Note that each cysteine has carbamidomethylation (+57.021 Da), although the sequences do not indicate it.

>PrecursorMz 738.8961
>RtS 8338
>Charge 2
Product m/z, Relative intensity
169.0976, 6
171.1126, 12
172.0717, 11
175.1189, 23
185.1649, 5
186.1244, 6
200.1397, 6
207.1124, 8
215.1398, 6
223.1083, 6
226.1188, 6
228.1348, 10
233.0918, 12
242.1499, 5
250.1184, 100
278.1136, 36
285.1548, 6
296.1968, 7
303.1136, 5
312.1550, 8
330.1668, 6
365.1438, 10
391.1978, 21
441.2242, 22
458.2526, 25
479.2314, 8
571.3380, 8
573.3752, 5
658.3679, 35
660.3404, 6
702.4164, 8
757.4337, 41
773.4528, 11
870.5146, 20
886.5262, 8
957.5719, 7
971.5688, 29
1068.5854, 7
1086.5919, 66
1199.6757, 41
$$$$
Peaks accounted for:
175.12	y1
458.25	y3
571.34	y4
658.37	y5
757.43	y6
870.51	y7
971.57	y8
1086.59	y9
1199.68	y10
278.11	b2
391.20	b3
441.22	y3-17
1068.59	y9-18
250.12	a2
215.14	int(TL)
312.16	int(IDT-18)
330.17	int(IDT)
Candidates: {"NYIDTLVSLPWR": 0.99}
Chemical formula: C69H105N17O19
Calculated mass: 1475.7773 Da
Mass error: +0.3 ppm
Bond coverage: 9 of 11
Measured neutral mass: 1475.778 Da
Order taken from the database: N1-Y2, P10-W11

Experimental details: The sample was sourced from Cupriavidus metallidurans CH34. The sample: medium: Tris-buffered mineral salt medium with sodium gluconate. Digestion of the proteins employed trypsin. Instrument used: Orbitrap Exploris 480. Fragmentation used: HCD.